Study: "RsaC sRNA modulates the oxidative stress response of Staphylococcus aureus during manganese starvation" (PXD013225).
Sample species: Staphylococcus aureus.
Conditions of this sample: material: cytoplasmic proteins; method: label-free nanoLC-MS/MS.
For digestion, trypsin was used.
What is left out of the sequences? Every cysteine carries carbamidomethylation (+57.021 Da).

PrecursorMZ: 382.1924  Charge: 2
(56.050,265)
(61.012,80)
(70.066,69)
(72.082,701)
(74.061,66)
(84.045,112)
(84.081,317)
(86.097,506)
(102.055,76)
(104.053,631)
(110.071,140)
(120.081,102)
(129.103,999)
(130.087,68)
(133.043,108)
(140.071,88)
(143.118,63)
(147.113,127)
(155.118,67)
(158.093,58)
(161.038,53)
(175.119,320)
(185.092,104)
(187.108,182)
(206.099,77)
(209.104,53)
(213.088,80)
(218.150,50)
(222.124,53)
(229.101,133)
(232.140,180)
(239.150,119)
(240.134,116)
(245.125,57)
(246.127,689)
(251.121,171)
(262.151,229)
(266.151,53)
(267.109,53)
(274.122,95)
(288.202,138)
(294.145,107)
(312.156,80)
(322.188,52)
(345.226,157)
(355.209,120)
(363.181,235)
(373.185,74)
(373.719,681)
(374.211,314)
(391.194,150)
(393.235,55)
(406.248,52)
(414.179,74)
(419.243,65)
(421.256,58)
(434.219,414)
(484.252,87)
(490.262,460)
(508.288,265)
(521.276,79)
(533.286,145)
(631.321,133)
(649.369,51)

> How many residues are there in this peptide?
Length: 7 residues.

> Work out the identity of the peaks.
mz,ion
72.082,Imm-V
74.061,Imm-T
84.045,Imm-E-H2O
102.055,a(1)
104.053,Imm-M
158.093,y(1)-NH3
175.119,y(1)
213.088,b(2)-H2O
232.140,y(2)
312.156,b(3)-H2O
363.181,y(3)
373.185,parent-H2O++
434.219,y(4)
533.286,y(5)

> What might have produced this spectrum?
ETVAMGR (99%)